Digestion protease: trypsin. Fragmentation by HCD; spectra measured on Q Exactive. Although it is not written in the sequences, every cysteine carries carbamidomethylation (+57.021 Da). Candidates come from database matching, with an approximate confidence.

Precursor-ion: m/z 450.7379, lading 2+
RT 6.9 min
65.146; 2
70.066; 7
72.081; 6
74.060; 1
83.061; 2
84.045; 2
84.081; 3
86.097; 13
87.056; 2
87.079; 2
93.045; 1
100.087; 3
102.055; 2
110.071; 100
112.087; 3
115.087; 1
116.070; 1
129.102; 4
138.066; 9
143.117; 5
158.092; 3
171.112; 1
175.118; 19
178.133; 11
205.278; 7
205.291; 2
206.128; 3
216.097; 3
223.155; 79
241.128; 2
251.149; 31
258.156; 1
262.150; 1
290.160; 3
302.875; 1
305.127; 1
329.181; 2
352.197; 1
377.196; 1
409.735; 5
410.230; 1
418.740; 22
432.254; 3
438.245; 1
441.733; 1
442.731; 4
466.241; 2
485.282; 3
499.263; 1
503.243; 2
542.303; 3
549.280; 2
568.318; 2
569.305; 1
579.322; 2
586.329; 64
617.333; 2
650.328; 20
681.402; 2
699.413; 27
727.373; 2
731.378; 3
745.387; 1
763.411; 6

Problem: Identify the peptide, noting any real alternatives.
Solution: {"HITNLM(ox)R": "99%"}

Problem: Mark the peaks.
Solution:
74.060  immonium T
86.097  immonium L/I
87.056  immonium N
110.071  immonium H
112.087  immonium R-NH3
158.092  y1-NH3
175.118  y1
216.097  TN internal
223.155  a2
251.149  b2
258.156  y2-CH4SO
305.127  y2-NH3
329.181  ITN internal
352.197  b3
418.740  precursor-CH4SO^2
438.245  a4
441.733  precursor-H2O^2
466.241  b4
485.282  y4-CH4SO
549.280  y4
579.322  b5
586.329  y5-CH4SO
650.328  y5
699.413  y6-CH4SO
763.411  y6

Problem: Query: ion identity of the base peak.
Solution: At m/z 110.071: immonium H, corresponding to the immonium ion of histidine.

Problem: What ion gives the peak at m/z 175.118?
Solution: Assignment for m/z 175.118: y1, i.e. the last residue (R), charge 1+.

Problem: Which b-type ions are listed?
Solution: b2, b3, b4 and b5.

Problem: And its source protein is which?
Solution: Nebulette (Nebl, Q0II04), residues 367 to 373.